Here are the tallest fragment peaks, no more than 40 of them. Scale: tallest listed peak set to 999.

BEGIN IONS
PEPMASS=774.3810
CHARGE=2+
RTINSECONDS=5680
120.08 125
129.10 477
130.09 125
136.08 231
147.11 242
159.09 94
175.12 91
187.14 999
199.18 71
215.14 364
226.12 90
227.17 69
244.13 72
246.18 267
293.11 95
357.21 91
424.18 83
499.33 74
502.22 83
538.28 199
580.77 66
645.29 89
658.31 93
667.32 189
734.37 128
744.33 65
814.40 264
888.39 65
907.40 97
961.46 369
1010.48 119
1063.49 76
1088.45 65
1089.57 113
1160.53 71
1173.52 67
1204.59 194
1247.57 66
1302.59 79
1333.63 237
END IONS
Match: TLEDKFFEYEVK, 0.99
Mods: none; Formula: C73H106N14O23; Mass error: -5.2 ppm; Matched intensity: 77%; Cleavages seen: 8 of 11; Source protein: ATPeV0D (MEDL_1625, A0A8S3PWX2); Protein positions: 218-229; Species: Mytilus edulis; Observed mass: 1546.747 Da
Identified fragments:
  147.11 y1 +K
  246.18 y2 +V
  538.28 y4 +YE
  814.40 y6 +FE
  961.46 y7 +F
  1089.57 y8 +K
  1204.59 y9 +D
  1333.63 y10 +E
  215.14 b2 +TL
  734.37 b6
  1010.48 b8 +FE
  1302.59 b10 +YE
  129.10 y1-H2O
  130.09 y1-NH3
  357.21 y3-H2O
  658.31 y10-H2O(2+)
  187.14 a2
  244.13 int. DK
  293.11 int. EY
  424.18 int. FFE
  120.08 Imm-F
  136.08 Imm-Y

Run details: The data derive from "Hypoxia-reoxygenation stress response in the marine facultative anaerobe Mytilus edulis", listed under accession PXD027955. Organism of origin: Mytilus edulis. Experimental condition: material: digestive gland mitochondria; extract: phosphoprotein enrichment; treatment: hypoxia-reoxygenation (10 min anoxia, 15 min reoxygenation). Digestion of the proteins employed trypsin. Run on Q Exactive.